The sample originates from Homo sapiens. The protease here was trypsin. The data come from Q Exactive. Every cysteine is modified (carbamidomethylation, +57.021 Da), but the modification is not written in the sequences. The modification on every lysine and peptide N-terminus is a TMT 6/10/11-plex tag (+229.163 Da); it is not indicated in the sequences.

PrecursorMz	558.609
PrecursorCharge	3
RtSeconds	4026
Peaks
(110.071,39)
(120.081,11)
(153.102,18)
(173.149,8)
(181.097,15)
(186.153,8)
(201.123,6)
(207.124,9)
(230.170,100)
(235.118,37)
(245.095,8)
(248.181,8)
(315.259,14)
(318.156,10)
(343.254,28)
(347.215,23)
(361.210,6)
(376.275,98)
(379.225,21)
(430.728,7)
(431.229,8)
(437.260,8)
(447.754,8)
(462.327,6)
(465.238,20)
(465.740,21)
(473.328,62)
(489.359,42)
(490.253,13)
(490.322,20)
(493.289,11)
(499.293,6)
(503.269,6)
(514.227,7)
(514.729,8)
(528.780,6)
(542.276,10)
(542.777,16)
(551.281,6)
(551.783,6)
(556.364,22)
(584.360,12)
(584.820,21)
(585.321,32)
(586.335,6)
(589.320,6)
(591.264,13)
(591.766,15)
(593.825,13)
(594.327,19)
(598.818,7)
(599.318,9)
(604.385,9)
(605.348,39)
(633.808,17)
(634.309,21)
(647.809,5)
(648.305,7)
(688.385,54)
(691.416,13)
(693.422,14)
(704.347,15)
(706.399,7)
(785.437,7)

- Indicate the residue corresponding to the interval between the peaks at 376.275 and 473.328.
  Subtraction gives 97.053, which matches the residue mass of proline (P) (97.053).

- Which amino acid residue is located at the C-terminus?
  It is lysine (K).

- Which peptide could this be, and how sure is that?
  1) LFDT(+79.97)PHT(+79.97)PK (0.99)

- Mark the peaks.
  whole tag 230.17 | y1 376.28 | y2 473.33 | b4-H3PO4 688.39 | b3 605.35 | Imm-H 110.07 | b1 343.25 | y4-H3PO4 2+ 347.22 | y3-H3PO4 556.36 | b2 490.32 | a1 315.26 | y4-H3PO4 693.42 | Imm-F 120.08 | b5-H3PO4 785.44 | a2 462.33

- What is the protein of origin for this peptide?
  Wee1-like protein kinase (WEE1, P30291), residues 184 to 192.

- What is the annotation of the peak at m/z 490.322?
  Identity of m/z 490.322: b2 - the first 2 residues (LF), charge 1+.

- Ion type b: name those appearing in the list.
  b1, b2 and b3.

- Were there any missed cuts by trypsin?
  It has none.